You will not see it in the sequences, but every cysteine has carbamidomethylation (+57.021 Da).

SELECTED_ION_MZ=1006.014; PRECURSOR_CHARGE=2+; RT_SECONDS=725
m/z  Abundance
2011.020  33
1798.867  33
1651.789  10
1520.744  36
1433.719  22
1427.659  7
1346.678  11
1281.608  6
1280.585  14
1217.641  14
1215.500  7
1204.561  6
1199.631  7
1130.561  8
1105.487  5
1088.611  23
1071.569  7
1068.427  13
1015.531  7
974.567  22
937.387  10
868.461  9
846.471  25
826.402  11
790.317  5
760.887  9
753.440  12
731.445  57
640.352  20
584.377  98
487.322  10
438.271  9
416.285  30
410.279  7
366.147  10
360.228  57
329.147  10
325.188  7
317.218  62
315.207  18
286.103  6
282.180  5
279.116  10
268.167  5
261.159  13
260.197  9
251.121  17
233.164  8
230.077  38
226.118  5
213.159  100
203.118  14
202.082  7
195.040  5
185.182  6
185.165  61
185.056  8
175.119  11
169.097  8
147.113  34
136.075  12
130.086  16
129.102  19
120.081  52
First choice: VLFMSSEENKDFPAVGLK, 0.99
Calculated mass: 2010.0132 Da | Intensity explained: 77% | Bond coverage: 15 of 17 | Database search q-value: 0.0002 | Stretches of unproven order: V1-L2, S6-E7
Annotation: {"y1": 147.11, "y2": 260.20, "y3": 317.22, "y4": 416.29, "y5": 487.32, "y6": 584.38, "y7": 731.45, "y8": 846.47, "y9": 974.57, "y10": 1088.61, "y11": 1217.64, "y13": 1433.72, "y14": 1520.74, "y14²⁺": 760.89, "y15": 1651.79, "y15²⁺": 826.40, "y16": 1798.87, "b2": 213.16, "b3": 360.23, "b11": 1280.59, "b12": 1427.66, "y1-H2O": 129.10, "y1-NH3": 130.09, "y11-H2O": 1199.63, "a2": 185.17, "parent": 2011.02, "int PA": 169.10, "int LF-CO": 233.16, "int FM-CO": 251.12, "int LF": 261.16, "int PAV": 268.17, "int FM": 279.12, "int PAVG": 325.19, "int FMS": 366.15, "int PAVGL": 438.27, "F immonium": 120.08}

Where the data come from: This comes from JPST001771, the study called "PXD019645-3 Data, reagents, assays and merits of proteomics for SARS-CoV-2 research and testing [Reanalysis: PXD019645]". Sample conditions: material: cells. Cleaved with trypsin. Measurements were performed with Orbitrap Fusion Lumos as the instrument.